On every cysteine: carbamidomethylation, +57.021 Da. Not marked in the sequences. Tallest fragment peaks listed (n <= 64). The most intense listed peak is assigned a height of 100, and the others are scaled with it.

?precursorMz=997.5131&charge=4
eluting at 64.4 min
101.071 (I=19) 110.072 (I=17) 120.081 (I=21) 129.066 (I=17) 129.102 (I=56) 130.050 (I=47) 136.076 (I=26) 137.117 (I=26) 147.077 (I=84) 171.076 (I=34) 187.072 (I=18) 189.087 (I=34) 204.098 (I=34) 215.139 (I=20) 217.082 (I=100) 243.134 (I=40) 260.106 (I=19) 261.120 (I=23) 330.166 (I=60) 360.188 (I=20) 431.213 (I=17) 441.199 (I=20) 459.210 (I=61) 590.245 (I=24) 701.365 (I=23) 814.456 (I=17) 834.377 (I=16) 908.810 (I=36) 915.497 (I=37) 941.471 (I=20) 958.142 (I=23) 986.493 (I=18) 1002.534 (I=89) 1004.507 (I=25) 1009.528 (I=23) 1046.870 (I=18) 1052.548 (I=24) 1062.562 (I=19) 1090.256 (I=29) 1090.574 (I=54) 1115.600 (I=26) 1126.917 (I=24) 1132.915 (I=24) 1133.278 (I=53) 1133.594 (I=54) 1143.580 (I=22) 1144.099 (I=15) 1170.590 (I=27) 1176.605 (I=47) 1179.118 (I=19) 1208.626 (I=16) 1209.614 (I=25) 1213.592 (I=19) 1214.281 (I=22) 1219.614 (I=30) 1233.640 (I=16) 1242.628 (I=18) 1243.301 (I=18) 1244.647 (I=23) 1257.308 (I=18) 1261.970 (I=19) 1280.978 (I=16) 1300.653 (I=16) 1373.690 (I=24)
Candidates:
1. TDLEMQIEGLKEELAYLKKNHEEEISTLRGQVGGQ at M+1, strong, 90%
Modified residues: none
Chemical formula: C171H281N47O60S
Bonds covered: 22 of 34
From protein: Keratin, type I cytoskeletal 19 (KRT19, P08727)
Residues: 198-232
Observed mass: 3986.023 Da (M+1 peak)
Fragment ions: 147.077 -> y(1) +Q | 204.098 -> y(2) +G | 261.120 -> y(3) +G | 360.188 -> y(4) +V | 701.365 -> y(7) +RGQ | 814.456 -> y(8) +L | 915.497 -> y(9) +T | 1002.534 -> y(10) +S | 1115.600 -> y(11) +I | 1244.647 -> y(12) +E | 1373.690 -> y(13) +E | 941.471 -> y(17)^2 | 1143.580 -> y(20)^2 +YLK | 1179.118 -> y(21)^2 +A | 1009.528 -> y(27)^3 | 1052.548 -> y(28)^3 +E | 1090.256 -> y(29)^3 +I | 1132.915 -> y(30)^3 +Q | 1176.605 -> y(31)^3 +M | 1219.614 -> y(32)^3 +E | 1257.308 -> y(33)^3 +L | 217.082 -> b(2) +TD | 330.166 -> b(3) +L | 459.210 -> b(4) +E | 590.245 -> b(5) +M | 1242.628 -> b(21)^2 | 1209.614 -> b(31)^3 | 129.066 -> y(1)-H2O | 130.050 -> y(1)-NH3 | 187.072 -> y(2)-NH3 | 1170.590 -> y(21)-NH3^2 | 441.199 -> b(4)-H2O | 1233.640 -> b(21)-H2O^2 | 189.087 -> a(2) | 431.213 -> a(4) | 215.139 -> int TL | 243.134 -> int LE | 260.106 -> int MQ | 101.071 -> Imm-Q | 110.072 -> Imm-H | 136.076 -> Imm-Y

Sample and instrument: Sample from Homo sapiens. Sample conditions: strain: MCF-7; material: cell lysate; method: SILAC, Q Exactive; silac pair: MCF-7 vs MCF-7 control. MS2 fragmentation method: HCD.